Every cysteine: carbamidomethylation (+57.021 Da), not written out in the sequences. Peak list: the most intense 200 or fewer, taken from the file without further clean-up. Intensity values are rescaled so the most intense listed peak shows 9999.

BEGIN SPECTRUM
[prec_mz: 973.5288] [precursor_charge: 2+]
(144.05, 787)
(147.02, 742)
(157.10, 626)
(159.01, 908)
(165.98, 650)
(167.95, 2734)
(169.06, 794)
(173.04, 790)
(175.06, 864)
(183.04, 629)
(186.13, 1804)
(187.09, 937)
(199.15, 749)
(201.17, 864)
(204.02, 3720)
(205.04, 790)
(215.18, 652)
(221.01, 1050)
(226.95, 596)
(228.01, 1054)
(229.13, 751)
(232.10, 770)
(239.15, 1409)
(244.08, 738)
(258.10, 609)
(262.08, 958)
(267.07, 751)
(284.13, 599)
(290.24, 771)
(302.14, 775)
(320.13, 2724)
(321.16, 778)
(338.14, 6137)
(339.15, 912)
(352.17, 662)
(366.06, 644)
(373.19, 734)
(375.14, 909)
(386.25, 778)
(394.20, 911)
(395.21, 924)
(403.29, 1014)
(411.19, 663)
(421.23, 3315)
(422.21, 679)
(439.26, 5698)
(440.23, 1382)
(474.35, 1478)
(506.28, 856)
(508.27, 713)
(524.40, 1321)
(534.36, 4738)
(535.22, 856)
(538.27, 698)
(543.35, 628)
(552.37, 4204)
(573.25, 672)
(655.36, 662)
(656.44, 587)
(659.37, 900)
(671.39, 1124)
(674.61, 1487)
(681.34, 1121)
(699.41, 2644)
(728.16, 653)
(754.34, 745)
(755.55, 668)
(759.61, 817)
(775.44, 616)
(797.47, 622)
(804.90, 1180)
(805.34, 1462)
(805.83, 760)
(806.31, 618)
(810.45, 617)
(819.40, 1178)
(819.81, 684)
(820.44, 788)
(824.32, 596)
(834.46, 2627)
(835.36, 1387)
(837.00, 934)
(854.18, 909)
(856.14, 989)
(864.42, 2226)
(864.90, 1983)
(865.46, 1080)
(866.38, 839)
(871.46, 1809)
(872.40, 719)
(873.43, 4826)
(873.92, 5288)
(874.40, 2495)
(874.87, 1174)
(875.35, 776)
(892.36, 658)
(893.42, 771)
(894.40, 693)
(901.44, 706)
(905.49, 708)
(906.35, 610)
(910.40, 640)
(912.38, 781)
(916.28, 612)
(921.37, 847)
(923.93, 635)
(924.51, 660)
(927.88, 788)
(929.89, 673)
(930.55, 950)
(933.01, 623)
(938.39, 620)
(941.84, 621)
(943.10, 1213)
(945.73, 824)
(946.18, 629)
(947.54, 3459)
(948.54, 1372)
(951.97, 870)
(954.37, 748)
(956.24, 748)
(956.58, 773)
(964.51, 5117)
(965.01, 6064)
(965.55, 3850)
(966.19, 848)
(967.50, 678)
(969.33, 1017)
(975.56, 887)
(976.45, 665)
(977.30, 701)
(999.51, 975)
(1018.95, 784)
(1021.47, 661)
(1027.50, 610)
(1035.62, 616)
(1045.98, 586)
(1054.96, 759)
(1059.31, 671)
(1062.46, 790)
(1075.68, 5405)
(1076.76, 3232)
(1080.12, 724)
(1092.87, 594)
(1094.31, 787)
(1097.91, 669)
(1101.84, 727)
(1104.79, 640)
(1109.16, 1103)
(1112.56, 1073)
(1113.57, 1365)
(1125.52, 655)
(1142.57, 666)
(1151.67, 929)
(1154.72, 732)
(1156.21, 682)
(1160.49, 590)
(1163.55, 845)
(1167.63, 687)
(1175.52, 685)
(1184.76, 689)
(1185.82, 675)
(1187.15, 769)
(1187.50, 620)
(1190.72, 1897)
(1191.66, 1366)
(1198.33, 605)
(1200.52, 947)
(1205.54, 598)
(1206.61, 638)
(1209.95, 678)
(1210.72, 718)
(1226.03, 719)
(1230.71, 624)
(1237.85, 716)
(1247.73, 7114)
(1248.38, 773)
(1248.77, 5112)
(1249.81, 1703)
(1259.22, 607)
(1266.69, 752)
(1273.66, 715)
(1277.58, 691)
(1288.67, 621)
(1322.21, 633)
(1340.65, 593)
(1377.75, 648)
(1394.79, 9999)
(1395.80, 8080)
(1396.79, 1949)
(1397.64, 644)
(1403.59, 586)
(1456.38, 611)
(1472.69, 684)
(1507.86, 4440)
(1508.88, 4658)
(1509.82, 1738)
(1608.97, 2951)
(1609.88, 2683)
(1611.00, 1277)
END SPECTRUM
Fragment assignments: 201.17 [b2+], 320.13 [b3-H2O+], 338.14 [b3+], 386.25 [y3-NH3+], 403.29 [y3+], 411.19 [a4+], 421.23 [b4-H2O+], 422.21 [b4-H2O+ M+1], 439.26 [b4+], 440.23 [b4+ M+1], 474.35 [y4+], 524.40 [a5+], 534.36 [b5-H2O+], 535.22 [b5-H2O+ M+1], 552.37 [b5+], 671.39 [a6+], 681.34 [b6-H2O+], 699.41 [b6+], 804.90 [y14++], 834.46 [y7+], 835.36 [y7+ M+1], 871.46 [b8+], 872.40 [b8+ M+1], 873.92 [y15++], 947.54 [y8+], 948.54 [y8+ M+1], 965.01 [p-H2O++], 999.51 [b9+], 1075.68 [y9+], 1076.76 [y9+ M+1], 1112.56 [b10+], 1190.72 [y10+], 1191.66 [y10+ M+1], 1230.71 [y11-NH3+], 1247.73 [y11+], 1377.75 [y12-NH3+], 1394.79 [y12+], 1395.80 [y12+ M+1], 1472.69 [b13+], 1507.86 [y13+], 1508.88 [y13+ M+1], 1608.97 [y14+], 1609.88 [y14+ M+1]
Candidates:
  SLHTLFGDKLCTVATLR[Methyl] (moderate)
Measured neutral mass: 1945.043 Da

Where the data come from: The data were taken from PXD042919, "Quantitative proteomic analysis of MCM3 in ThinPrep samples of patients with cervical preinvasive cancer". Material from Homo sapiens was analysed. Pilot clinical proteomics study testing whether proteins measured in residual ThinPrep cervical cytology samples (notably MCM3 and EVPL) can discriminate women with no lesion (NILM), ASC-US and low-grade lesion or worse (≥LSIL). These runs are the label-free DDA shotgun analyses of individual patient ThinPrep samples, measured in monthly batches on two Orbitrap instruments; targeted PRM was used for quantification. The peptides result from digestion with trypsin. Fragments were measured at unit resolution, so match them within 0.5 m/z.